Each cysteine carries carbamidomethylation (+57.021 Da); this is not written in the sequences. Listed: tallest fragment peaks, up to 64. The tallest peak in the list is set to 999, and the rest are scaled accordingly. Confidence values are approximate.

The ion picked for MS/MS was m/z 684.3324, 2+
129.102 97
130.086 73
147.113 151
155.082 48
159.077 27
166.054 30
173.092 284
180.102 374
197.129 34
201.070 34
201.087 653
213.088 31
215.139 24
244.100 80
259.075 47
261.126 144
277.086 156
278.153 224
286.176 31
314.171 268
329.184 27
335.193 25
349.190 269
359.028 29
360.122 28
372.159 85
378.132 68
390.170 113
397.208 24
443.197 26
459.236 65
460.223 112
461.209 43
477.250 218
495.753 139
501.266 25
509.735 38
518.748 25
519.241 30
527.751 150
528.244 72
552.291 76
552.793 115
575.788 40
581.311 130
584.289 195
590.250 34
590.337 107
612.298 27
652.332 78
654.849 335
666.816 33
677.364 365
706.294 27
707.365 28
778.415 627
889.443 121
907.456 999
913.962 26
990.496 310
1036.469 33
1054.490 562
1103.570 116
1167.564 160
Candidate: AEIM(+15.99)ETSIQAMK
Confidence in the match: near certain
Mods: oxidation on M4 | Formula: C56H98N14O21S2 | Calculated monoisotopic mass: 1366.6472 Da | Mass error: +2.2 ppm | Cleavages seen: 10 of 11 | Source protein: Thyroid peroxidase (TPO, P07202) | Protein positions: 91-102
Peak annotations: y1 at 147.113 | y2 at 278.153 | y3 at 349.190 | y4 at 477.250 | y5 at 590.337 | y6 at 677.364 | y7 at 778.415 | y8 at 907.456 | y9 at 1054.490 | y9^2 at 527.751 | y10 at 1167.564 | y10^2 at 584.289 | b2 at 201.087 | b3 at 314.171 | b4 at 461.209 | b5 at 590.250 | y1-18 at 129.102 | y1-17 at 130.086 | y2-17 at 261.126 | y4-18 at 459.236 | y4-17 at 460.223 | y8-18 at 889.443 | y9-64 at 990.496 | y9-18 at 1036.469 | y9-64^2 at 495.753 | y9-18^2 at 518.748 | y9-17^2 at 519.241 | y10-64 at 1103.570 | y10-64^2 at 552.291 | b4-64 at 397.208 | b4-18 at 443.197 | a2 at 173.092 | a3 at 286.176 | prec-64^2 at 652.332 | M(+15.99)E-18 internal at 259.075 | M(+15.99)E internal at 277.086 | SIQ internal at 329.184 | M(+15.99)ET-18 internal at 360.122 | EIM(+15.99)-18 internal at 372.159 | M(+15.99)ET internal at 378.132 | EIM(+15.99) internal at 390.170

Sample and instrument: The sample is from Homo sapiens. Fragmentation was carried out by HCD.